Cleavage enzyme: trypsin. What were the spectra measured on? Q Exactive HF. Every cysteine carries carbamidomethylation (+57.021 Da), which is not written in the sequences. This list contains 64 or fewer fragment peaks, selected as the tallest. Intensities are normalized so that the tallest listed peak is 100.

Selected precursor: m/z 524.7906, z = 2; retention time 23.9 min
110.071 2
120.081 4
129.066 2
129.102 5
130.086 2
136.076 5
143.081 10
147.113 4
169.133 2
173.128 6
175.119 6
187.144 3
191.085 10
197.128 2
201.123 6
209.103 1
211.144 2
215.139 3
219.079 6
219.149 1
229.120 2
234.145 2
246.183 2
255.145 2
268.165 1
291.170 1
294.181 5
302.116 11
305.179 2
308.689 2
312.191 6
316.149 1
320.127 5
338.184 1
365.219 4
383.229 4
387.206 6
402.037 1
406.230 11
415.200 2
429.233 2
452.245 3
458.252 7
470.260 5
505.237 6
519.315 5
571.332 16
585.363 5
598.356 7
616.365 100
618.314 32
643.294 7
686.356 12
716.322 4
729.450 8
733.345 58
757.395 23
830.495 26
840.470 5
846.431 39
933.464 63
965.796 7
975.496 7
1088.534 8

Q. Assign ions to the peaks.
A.
147.11,y1+ +K
234.15,y2+ +S
305.18,y3+ +A
406.23,y4+ +T
519.32,y5+ +L
616.37,y6+ +P
308.69,y6++
729.45,y7+ +L
830.50,y8+ +T
219.08,b2+ +SM
320.13,b3+ +T
129.10,y1-H2O+
130.09,y1-NH3+
598.36,y6-H2O+
302.12,b3-H2O+
415.20,b4-H2O+
191.09,a2+
294.18,int(TLP-H2O)
312.19,int(TLP)
383.23,int(PLTA)
470.26,int(PLTAS)

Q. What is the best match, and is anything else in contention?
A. SMTLPLTASK
Match probability: 0.99